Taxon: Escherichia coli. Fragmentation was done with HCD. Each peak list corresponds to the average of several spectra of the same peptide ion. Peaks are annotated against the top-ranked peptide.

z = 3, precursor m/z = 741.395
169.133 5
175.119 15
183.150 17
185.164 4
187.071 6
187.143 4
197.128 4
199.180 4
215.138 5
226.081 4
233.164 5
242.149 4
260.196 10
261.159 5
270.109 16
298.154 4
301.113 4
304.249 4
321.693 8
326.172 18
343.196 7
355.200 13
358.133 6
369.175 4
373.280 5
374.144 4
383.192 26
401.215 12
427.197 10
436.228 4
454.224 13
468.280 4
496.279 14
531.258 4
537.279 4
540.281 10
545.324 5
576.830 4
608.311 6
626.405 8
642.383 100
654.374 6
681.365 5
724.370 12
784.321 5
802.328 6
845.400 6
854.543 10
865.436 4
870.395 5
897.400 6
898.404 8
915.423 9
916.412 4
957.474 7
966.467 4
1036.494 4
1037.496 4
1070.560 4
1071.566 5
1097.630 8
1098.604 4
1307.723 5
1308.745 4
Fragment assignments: b2 at 187.07, y3++ at 187.14, y2 at 260.20, internal PGD at 270.11, b3 at 301.11, y6++ at 321.69, internal PID at 326.17, b4 at 358.13, internal VPGD at 369.18, y3 at 373.28, internal NGW[Oxidation] at 374.14, internal PGDI at 383.19, internal PIDQ at 454.22, internal PGDII at 496.28, y5 at 545.32, y6 at 642.38, y12++ at 654.37, b7-H2O at 784.32, b7 at 802.33, y8 at 854.54, b8-H2O at 897.40, b8-NH3 at 898.40, b8 at 915.42, b8 isotope at 916.41, y10 at 1097.63, y12 at 1307.72, y12 isotope at 1308.75
Suggested sequence: GENGW[Oxidation]LEIPIDQLVPGDIIK
Confidence in the match: 99%
Molecular formula: C101H160N24O32
Explained intensity: 58%
Backbone bonds with an ion: 11 of 19